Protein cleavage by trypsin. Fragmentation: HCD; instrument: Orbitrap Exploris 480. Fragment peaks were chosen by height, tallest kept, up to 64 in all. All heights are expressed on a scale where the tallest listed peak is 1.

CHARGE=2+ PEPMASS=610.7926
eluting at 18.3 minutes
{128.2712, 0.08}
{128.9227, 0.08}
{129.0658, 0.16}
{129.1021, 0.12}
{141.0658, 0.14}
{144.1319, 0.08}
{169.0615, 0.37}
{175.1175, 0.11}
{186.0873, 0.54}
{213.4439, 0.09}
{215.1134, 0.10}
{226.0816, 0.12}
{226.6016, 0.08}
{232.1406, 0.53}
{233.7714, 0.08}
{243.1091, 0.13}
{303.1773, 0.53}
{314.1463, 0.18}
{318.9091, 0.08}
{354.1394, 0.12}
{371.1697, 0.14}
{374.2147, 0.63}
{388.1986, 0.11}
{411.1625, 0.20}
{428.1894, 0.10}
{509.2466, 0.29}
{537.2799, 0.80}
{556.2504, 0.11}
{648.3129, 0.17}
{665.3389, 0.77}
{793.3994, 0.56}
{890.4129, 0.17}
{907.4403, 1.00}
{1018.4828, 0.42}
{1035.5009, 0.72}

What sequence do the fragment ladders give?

Given a precursor m/z of 610.7926 and a charge of 2+, the neutral mass equals 1219.571 Da.

Starting from water plus a proton (19.018), the y series reads from the C-terminus:
y1 175.1175: +156.0997 = R
y2 232.1406: +57.0231 = G
y3 303.1773: +71.0367 = A
y4 374.2147: +71.0374 = A
y5 537.2799: +163.0652 = Y
y6 665.3389: +128.0590 = Q
y7 793.3994: +128.0605 = Q
y8 907.4403: +114.0409 = N
y9 1035.5009: +128.0606 = Q
From the final y ion to the full peptide (MH+): 185.08 = a gap, perhaps A + N, or G + Q

b series | from N-terminus | start H+ (1.007):
b2 186.0873: +185.0800 = a gap, perhaps A + N, or G + Q
b3 314.1463: +128.0590 = Q
b4 428.1894: +114.0431 = N
b5 556.2504: +128.0610 = Q

Combined: [185.0800 Da]QNQQYAAGR. These steps give only the mass of each gap.

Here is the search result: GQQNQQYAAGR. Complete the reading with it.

The gap of 185.0800 is GQ, calculated 185.080.
The whole peptide comes to 1219.569 Da, against 1219.571 measured.

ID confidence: secure, 99%
Fragment assignments: 907.4403 = y8, 537.2799 = y5, 665.3389 = y6, 1035.5009 = y9, 374.2147 = y4, 793.3994 = y7, 186.0873 = b2, 232.1406 = y2, 303.1773 = y3, 1018.4828 = y9-NH3, 169.0615 = b2-NH3, 411.1625 = b4-NH3, 314.1463 = b3, 890.4129 = y8-NH3, 648.3129 = y6-NH3, 129.0658 = internal-AG, 371.1697 = internal-QQN, 243.1091 = internal-QN, 556.2504 = b5, 175.1175 = y1, 215.1134 = y2-NH3, 428.1894 = b4